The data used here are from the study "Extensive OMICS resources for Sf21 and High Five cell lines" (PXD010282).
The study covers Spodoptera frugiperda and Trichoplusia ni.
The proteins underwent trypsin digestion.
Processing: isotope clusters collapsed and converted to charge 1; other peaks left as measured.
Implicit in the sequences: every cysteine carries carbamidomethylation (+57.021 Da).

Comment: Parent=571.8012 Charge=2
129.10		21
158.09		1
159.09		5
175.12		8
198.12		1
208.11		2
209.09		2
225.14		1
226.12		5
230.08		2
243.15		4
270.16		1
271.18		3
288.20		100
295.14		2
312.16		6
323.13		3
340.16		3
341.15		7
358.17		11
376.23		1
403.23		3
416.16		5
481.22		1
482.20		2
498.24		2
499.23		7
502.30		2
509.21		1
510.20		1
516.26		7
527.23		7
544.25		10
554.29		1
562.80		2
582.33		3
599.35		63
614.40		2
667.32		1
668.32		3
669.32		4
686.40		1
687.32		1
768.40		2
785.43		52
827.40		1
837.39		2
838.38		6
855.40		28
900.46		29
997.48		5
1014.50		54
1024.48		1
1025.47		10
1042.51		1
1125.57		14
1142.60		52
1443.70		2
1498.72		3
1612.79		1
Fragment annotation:
288.20	y2+
599.35	y5+
1014.50	y8+
1142.60	parent+
785.43	y6+
900.46	y7+
855.40	b7+
358.17	b3+
544.25	b4+
175.12	y1+
341.15	b3-NH3+
516.26	a4+
527.23	b4-NH3+
838.38	b7-NH3+
312.16	int(PVD)
159.09	imm. W
997.48	y8-NH3+
226.12	b2-NH3+
416.16	int(NDW)
243.15	b2+
582.33	y5-NH3+
340.16	b3-H2O+
403.23	y3+
271.18	y2-NH3+
498.24	int(DWPV)
768.40	y6-NH3+
837.39	b7-H2O+
230.08	int(ND)
562.80	parent-H2O++
502.30	y4+
225.14	b2-H2O+
827.40	a7+
158.09	y1-NH3+
Peptide call: KNDWPVDIR
Confidence in the match: 0.99
Other contenders: none
Cleavages seen: 8 of 8; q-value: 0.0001; Neutral mass: 1141.588 Da